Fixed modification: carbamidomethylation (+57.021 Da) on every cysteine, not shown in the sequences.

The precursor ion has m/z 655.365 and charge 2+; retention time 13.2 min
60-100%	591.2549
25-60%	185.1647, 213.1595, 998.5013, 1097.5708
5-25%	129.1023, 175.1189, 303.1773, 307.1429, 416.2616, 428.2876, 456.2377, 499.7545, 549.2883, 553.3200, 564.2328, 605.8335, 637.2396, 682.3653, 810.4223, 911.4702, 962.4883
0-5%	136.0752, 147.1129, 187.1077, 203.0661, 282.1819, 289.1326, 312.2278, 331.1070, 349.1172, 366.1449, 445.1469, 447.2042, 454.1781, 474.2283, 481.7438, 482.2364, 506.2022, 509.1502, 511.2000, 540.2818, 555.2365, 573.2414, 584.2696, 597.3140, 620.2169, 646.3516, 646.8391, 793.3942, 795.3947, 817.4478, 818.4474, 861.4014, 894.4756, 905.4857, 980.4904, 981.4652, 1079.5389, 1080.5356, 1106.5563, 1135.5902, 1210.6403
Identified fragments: 175.1189 = y1, 303.1773 = y2, 416.2616 = y3, 553.3200 = y4, 682.3653 = y5, 810.4223 = y6, 911.4702 = y7, 456.2377 = y7^2, 998.5013 = y8, 499.7545 = y8^2, 1097.5708 = y9, 549.2883 = y9^2, 605.8335 = y10^2, 213.1595 = b2, 312.2278 = b3, 894.4756 = b8, 793.3942 = y6-NH3, 980.4904 = y8-H2O, 1080.5356 = y9-NH3, 540.2818 = y9-H2O^2, 597.3140 = y10-NH3^2, 185.1647 = a2, 187.1077 = VS internal
Interpretation: VLVSTQEHIQR
P(correct): 0.99
Close rivals: nothing close
Mods: none; Molecular formula: C56H96N18O18; Calculated mass: 1308.7150 Da; Intensity explained: 57%; Bond coverage: 10 of 10; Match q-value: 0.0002; Measured neutral mass: 1308.715 Da; Order not fixed by the main ion series: none

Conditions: The peptides come from proteins digested with trypsin. Fragmentation was done with HCD.